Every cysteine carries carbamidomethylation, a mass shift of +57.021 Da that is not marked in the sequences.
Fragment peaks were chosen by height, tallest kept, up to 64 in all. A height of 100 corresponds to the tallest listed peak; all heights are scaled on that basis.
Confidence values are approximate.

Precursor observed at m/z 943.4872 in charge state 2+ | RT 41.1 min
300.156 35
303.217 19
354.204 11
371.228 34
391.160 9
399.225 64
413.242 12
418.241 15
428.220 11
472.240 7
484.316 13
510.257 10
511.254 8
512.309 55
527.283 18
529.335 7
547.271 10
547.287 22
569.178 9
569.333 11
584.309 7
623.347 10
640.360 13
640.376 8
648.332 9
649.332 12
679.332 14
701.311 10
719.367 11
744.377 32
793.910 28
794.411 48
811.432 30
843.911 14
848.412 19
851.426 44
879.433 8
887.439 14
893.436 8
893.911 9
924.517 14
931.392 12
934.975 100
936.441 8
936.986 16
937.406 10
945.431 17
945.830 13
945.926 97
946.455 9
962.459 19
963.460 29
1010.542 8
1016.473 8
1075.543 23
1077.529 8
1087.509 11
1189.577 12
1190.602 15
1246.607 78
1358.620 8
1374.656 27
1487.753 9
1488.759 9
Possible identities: unknown
Neutral mass: 1884.960 Da

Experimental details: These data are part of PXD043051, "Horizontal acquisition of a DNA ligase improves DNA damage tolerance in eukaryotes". The specimen is from Adineta vaga. The sample: material: whole animal soluble protein extract. Proteins were proteolysed with trypsin. Which instrument? timsTOF Pro.